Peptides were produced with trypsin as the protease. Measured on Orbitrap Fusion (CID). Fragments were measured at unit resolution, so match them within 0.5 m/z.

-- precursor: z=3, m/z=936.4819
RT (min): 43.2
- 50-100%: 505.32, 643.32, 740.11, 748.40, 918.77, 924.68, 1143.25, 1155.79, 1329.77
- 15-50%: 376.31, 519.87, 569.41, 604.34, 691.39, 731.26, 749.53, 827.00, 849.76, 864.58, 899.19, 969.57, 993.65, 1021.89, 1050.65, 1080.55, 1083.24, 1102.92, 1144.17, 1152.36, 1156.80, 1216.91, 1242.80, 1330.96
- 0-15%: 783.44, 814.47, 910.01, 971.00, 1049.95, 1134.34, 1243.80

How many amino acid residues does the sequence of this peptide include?
23 amino acid residues.

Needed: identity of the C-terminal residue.
K, lysine.

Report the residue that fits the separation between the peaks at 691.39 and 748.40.
Delta = 57.01; match: glycine (G) (residue mass 57.02).

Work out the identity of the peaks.
376.31: y1 +K(+229.16), 505.32: y2 +E, 604.34: y3 +V, 691.39: y4 +S, 748.40: y5 +G, 849.76: y6 +T, 993.65: y8 +GS, 1080.55: y9 +S, 740.11: y13 2+, 783.44: y14 2+ +S, 827.00: y15 2+ +S, 1083.24: y20 2+, 643.32: b3 +(+229.16)-NEK(+42.01), 969.57: b6 +PTQ, 1155.79: b8 +SV, 1242.80: b9 +S, 1329.77: b10 +S, 864.58: b14 2+, 1102.92: b20 2+, 1152.36: b21 2+ +V, 1216.91: b22 2+ +E, 899.19: b15-H2O 2+, 971.00: b17-H2O 2+, 1049.95: b19-H2O 2+, 1143.25: b21-H2O 2+, 749.53: y5 13C, 1156.80: b8 13C, 1243.80: b9 13C, 1330.96: b10 13C

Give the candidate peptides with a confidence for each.
(+229.16)-NEK(+42.01)PTQSVSSPEATSGSTGSVEK(+229.16), 0.99

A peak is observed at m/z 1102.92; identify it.
m/z 1102.92 represents b20 2+, namely the first 20 residues (NEKPTQSVSSPEATSGSTGS), charge 2+.